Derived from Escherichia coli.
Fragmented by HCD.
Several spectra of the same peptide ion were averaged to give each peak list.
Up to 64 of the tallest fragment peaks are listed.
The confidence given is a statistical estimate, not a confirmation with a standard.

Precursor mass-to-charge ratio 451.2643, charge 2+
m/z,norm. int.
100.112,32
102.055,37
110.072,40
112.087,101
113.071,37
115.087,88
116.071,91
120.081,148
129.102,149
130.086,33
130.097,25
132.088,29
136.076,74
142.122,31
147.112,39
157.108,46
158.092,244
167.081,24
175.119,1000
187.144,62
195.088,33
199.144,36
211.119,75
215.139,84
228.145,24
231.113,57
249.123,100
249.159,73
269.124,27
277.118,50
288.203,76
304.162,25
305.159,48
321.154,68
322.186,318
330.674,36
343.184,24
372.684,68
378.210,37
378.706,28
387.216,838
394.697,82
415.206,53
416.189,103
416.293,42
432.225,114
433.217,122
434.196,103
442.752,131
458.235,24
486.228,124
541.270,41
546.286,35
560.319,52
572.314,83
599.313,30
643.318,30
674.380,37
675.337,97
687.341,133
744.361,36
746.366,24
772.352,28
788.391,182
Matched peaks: y1-H2O (129.102) | parent-NH3²⁺ (442.752) | b4 (486.228) | imm R-NH3 (112.087) | b2-NH3 (211.119) | y3 (416.293) | y1 (147.112) | imm E (102.055) | y5 (674.380) | b6²⁺ (378.210) | y1-NH3 (130.086) | b5 (599.313) | b6²⁺ iso1 (378.706) | b2 (228.145) | a4 (458.235)
Peptide: AREELRK
Posterior probability: 0.90
PTMs: none; Explained intensity: 15%; Bonds covered: 4 of 6; From protein: ATP synthase subunit b (atpF, P0ABA0); Organism: Escherichia coli; Residues whose order the peaks leave open: A1-R2